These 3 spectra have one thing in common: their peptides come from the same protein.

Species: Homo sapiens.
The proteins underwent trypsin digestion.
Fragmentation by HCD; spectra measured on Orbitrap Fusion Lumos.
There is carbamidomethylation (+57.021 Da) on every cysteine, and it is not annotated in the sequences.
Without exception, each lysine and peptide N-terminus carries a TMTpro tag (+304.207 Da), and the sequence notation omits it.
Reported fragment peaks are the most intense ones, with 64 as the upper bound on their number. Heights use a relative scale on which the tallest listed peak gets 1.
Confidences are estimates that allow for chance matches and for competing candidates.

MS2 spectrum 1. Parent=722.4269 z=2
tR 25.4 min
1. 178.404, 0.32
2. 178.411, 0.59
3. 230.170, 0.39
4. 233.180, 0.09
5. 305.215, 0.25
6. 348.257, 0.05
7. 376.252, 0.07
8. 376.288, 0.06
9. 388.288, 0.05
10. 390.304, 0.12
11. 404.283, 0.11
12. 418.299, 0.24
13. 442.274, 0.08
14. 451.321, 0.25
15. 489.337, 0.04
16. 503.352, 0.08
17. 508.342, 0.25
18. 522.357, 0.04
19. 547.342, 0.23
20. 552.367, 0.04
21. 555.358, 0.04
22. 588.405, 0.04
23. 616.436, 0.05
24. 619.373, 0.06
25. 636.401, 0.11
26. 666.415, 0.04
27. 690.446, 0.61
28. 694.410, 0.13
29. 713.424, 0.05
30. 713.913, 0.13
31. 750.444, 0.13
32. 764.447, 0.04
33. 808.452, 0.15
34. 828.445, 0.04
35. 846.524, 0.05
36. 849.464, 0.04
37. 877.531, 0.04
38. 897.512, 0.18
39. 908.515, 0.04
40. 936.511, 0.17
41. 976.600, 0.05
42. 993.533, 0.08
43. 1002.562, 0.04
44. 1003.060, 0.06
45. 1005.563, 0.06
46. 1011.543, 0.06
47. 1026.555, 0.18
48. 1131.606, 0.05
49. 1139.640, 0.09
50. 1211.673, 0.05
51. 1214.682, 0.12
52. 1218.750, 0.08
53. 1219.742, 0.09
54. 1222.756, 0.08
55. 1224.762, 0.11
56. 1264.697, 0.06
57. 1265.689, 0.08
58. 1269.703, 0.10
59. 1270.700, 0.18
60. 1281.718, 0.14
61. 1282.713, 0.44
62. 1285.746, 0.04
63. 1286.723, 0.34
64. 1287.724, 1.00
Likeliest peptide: LEFNQGK
Probability correct: 99%
Peak annotations: 305.215 (cleaved tag), 390.304 (a1), 418.299 (b1), 451.321 (y1), 508.342 (y2), 547.342 (b2), 619.373 (y3-17), 636.401 (y3), 666.415 (a3), 694.410 (b3), 713.424 (precursor-18(2+)), 713.913 (precursor-17(2+)), 750.444 (y4), 808.452 (b4), 897.512 (y5), 908.515 (a5), 936.511 (b5), 993.533 (b6), 1026.555 (y6)

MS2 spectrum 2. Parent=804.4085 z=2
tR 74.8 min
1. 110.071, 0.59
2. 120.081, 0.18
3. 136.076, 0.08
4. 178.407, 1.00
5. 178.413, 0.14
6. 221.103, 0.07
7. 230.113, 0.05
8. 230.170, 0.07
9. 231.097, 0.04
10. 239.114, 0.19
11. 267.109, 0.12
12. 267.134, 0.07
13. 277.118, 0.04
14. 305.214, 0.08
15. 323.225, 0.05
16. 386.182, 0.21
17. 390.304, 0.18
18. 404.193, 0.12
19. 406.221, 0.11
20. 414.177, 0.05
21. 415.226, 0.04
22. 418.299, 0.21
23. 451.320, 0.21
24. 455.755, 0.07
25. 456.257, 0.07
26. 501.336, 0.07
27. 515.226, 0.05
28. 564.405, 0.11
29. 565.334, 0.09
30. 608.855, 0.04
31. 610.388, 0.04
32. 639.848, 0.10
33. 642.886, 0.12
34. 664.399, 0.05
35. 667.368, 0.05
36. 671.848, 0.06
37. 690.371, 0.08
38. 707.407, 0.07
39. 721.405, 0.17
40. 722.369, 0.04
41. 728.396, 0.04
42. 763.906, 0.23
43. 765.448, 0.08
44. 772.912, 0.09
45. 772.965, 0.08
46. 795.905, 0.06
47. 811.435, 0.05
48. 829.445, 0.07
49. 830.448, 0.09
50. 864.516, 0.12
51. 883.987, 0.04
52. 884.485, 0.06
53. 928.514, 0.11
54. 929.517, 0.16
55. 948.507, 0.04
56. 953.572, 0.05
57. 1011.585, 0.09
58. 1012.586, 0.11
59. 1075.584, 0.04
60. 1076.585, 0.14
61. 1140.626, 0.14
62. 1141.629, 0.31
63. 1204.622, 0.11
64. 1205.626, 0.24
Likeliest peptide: IM(+15.99)YTVFEHTF
Probability correct: 99%
Peak annotations: 110.071 (imm. H), 120.081 (imm. F), 136.076 (imm. Y), 267.134 (y2), 305.214 (cleaved tag), 386.182 (y3-18), 390.304 (a1), 404.193 (y3), 414.177 (FEH internal), 418.299 (b1), 501.336 (b2-64), 515.226 (y4-18), 565.334 (b2), 664.399 (b3-64), 728.396 (b3), 765.448 (b4-64), 811.435 (b4-18), 829.445 (b4), 864.516 (b5-64), 928.514 (b5), 1011.585 (b6-64), 1075.584 (b6), 1140.626 (b7-64), 1204.622 (b7)

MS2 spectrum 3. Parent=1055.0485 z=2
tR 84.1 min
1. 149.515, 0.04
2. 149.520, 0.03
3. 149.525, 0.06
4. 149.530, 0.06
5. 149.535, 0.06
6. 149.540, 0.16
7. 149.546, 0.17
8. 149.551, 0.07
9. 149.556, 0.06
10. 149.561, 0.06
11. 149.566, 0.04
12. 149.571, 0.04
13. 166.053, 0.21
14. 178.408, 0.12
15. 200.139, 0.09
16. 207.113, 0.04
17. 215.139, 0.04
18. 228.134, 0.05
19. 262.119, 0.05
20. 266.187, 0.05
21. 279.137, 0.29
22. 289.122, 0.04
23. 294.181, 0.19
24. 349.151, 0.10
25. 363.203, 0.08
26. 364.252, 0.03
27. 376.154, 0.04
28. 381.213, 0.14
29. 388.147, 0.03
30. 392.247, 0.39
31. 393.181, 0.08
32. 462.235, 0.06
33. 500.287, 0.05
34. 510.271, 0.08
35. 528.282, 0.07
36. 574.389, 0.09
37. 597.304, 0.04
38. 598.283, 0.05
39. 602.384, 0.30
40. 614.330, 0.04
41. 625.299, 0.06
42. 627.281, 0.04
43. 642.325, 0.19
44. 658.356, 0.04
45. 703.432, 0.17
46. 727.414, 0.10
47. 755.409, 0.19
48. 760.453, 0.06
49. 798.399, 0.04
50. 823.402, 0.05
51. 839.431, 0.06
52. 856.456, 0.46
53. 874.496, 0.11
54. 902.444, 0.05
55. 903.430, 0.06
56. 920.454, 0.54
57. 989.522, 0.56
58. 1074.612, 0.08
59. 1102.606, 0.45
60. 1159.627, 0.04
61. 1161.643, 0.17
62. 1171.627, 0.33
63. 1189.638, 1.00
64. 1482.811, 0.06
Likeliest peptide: SPITGNDLSPPVSFNLM(+15.99)
Probability correct: 99%
Peak annotations: 166.053 (y1), 200.139 (NL-28 internal), 215.139 (y2-64), 228.134 (NL internal), 262.119 (FN internal), 279.137 (y2), 294.181 (PPV internal), 349.151 (SFN internal), 364.252 (a1), 376.154 (y3-17), 381.213 (SPPV internal), 388.147 (TGND internal), 392.247 (b1), 393.181 (y3), 462.235 (SFNL internal), 528.282 (PPVSF internal), 574.389 (a3), 598.283 (PITGND internal), 602.384 (b3), 627.281 (y5), 642.325 (PPVSFN internal), 658.356 (PVSFNL internal), 703.432 (b4), 760.453 (b5), 823.402 (y7), 856.456 (y8-64), 874.496 (b6), 902.444 (y8-18), 903.430 (y8-17), 920.454 (y8), 989.522 (b7), 1074.612 (a8), 1102.606 (b8), 1161.643 (a9), 1171.627 (b9-18), 1189.638 (b9), 1482.811 (b12)

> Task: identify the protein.
Glycine--tRNA ligase (GARS1, P41250).

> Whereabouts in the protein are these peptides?
SPITGNDLSPPVSFNLM (265-281), LEFNQGK (312-318), IMYTVFEHTF (584-593).

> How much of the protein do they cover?
Together they cover 34 out of 739 residues (5%).